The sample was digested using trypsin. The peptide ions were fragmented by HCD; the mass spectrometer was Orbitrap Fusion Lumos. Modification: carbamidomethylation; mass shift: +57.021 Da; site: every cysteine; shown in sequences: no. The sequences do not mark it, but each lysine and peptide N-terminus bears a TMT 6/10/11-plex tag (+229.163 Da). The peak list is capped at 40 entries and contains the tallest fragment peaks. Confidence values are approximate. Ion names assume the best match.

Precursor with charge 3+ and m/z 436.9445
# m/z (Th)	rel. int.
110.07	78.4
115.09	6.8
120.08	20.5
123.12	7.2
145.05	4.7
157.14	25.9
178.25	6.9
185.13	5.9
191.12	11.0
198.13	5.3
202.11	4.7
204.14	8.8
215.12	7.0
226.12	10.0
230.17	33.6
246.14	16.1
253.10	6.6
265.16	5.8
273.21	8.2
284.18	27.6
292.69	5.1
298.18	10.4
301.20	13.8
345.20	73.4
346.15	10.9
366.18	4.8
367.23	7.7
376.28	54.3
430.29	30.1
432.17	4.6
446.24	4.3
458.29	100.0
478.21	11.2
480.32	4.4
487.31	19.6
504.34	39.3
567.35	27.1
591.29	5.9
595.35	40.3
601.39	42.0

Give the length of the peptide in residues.
Residues: 7.

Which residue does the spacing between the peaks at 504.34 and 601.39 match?
The distance between the peaks is 97.05, which fits the residue mass of proline (P), 97.05.

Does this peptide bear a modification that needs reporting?
Negative.

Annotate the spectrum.
y1 +K = 376.28; y2 +Q = 504.34; y3 +P = 601.39; y3²⁺ = 301.20; b1 +D = 345.20; b2 +L = 458.29; b3 +H = 595.35; b3²⁺ = 298.18; y2-NH3 = 487.31; y3-NH3²⁺ = 292.69; a2 = 430.29; a3 = 567.35; int PQ-CO = 198.13; int PQ = 226.12; immonium H = 110.07; cleaved tag = 230.17

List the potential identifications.
DLHLPQK
How sure: 99%

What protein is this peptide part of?
2-isopropylmalate synthase (Dhaf_2055, B8FRV4), residues 24 to 30.